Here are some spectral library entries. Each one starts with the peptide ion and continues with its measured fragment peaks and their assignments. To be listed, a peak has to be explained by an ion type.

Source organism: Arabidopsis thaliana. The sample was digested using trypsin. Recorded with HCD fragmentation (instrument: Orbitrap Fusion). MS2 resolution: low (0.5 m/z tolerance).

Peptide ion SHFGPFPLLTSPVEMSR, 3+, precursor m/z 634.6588
175.1|19 y1
197.0|15 a2 or y3++
372.0|53 b3
385.7|51 b7++
393.2|17 y3
522.1|25 y4
621.2|18 y5
673.2|100 b6
674.2|21 b6 13C
718.3|90 y6
719.3|37 y6 13C
805.3|41 y7
883.4|33 b8
884.5|18 b8 13C
906.4|58 y8
907.4|19 y8 13C
1019.5|16 y9
Probability correct: 0.99

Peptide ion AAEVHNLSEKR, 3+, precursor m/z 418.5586
115.0|54 a2
142.9|26 b2
175.0|39 y1
272.1|5 b3
286.1|10 y2-NH3
303.2|54 y2
432.2|9 y3
442.4|67 y7++
491.7|8 y8++
502.3|5 y4-NH3
519.2|36 y4
520.1|7 y4 13C
556.4|7 y9++
632.3|32 y5
633.4|13 y5 13C
746.4|100 y6
747.4|28 y6 13C
883.4|29 y7
884.5|11 y7 13C
Probability correct: 0.99

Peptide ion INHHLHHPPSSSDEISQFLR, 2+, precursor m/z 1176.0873
175.1|20 y1
347.1|10 b3-H2O
365.2|41 b3
474.2|43 a4
485.2|10 b4-NH3
502.2|49 b4
503.1|14 b4 13C
598.3|10 b5-NH3
615.3|35 b5
616.2|8 b5 13C
650.2|6 y5
724.3|23 a6
752.2|15 b6
763.7|22 y6
861.4|16 a7
889.6|20 b7
892.4|35 y7
893.5|12 y7 13C
1268.5|9 y11
1269.5|8 y11 13C
1365.7|11 y12
1366.6|12 y12 13C
1444.7|17 y13-H2O
1445.7|23 y13-NH3
1446.7|11 y13-NH3 13C
1462.7|100 y13
1463.6|87 y13 13C
1581.7|9 y14-H2O
1599.8|21 y14
1600.9|26 y14 13C
1736.8|12 y15
Probability correct: 0.99

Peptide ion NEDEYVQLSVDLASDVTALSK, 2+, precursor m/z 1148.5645
216.0|33 a2
226.1|21 b2-H2O
234.1|41 y2
244.0|84 b2
347.3|35 y3
359.0|64 b3
359.9|23 b3 13C
470.1|25 b4-H2O
488.2|100 b4
519.4|50 y5
618.4|23 y6
623.2|20 a5
633.1|25 b5-H2O
634.2|44 b5-NH3
651.3|35 b5
802.5|19 y8-H2O
820.4|45 y8
878.2|29 b7
991.6|24 b8
1119.8|31 y11
1305.5|39 y13
1418.8|39 y14
Probability correct: 0.99

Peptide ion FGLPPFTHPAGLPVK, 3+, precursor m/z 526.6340
147.0|34 y1
177.0|18 a2
205.0|50 b2
318.2|4 b3
341.2|23 y7++
343.2|44 y3
388.6|11 y11+++
409.8|5 y8++
421.0|30 y12+++
459.9|53 y9++
513.3|12 y5
533.7|9 y10++ or b10++
573.3|8 y11-H2O++
582.4|68 y11++
584.2|13 y6
631.0|100 y12++
681.4|51 y7
682.4|13 y7 13C
818.4|8 y8
1066.5|6 y10
1163.6|14 y11
1164.6|10 y11 13C
Probability correct: 0.99